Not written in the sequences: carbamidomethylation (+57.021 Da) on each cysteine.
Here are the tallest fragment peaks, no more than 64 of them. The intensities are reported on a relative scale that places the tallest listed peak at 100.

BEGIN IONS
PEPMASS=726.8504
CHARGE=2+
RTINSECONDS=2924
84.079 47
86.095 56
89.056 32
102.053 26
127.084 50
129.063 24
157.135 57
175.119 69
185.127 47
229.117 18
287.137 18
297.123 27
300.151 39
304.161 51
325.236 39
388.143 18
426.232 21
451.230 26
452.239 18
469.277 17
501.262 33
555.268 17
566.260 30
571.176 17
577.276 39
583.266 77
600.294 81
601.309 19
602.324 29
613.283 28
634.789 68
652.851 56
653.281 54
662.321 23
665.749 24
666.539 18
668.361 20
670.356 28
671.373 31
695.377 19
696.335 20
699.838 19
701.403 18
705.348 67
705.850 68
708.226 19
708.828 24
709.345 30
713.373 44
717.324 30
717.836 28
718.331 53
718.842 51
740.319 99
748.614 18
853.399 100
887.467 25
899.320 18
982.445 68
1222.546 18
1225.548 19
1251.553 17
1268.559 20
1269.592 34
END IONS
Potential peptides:
1. ALDK(+43.01)ELSSDFER [90%]
Mods: carbamylation on K4 | Elemental formula: C61H97N17O24 | Precursor error: -2.1 ppm | Backbone bonds with an ion: 10 of 11 | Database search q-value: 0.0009 | Source protein: Annexin (L484_022108, W9QYY2) | Residues: 64-75 | Residues the ladder does not order: A1-L2
Annotated peaks: y1 (175.119) | y2 (304.161) | y3 (451.230) | y4 (566.260) | y5 (653.281) | y6 (740.319) | y7 (853.399) | y8 (982.445) | y9²⁺ (577.276) | y10 (1268.559) | y10²⁺ (634.789) | b2 (185.127) | b3 (300.151) | b5 (600.294) | b6 (713.373) | y2-NH3 (287.137) | y10-NH3 (1251.553) | b5-NH3 (583.266) | b6-H2O (695.377) | a2 (157.135) | prec-H2O²⁺ (717.836) | prec-NH3²⁺ (718.331) | internal LD (229.117) | internal K(+43.01)ELS (501.262) | imm(L/I) (86.095)

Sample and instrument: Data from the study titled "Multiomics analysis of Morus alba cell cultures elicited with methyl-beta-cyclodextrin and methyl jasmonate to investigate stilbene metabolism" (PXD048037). Sample origin: Morus alba. Recorded for this sample: material: suspension culture cells; extract: total protein, phenol extraction, tryptic digest. Proteins were proteolysed with trypsin. Acquisition: CID on 6550 iFunnel Q-TOF LC/MS.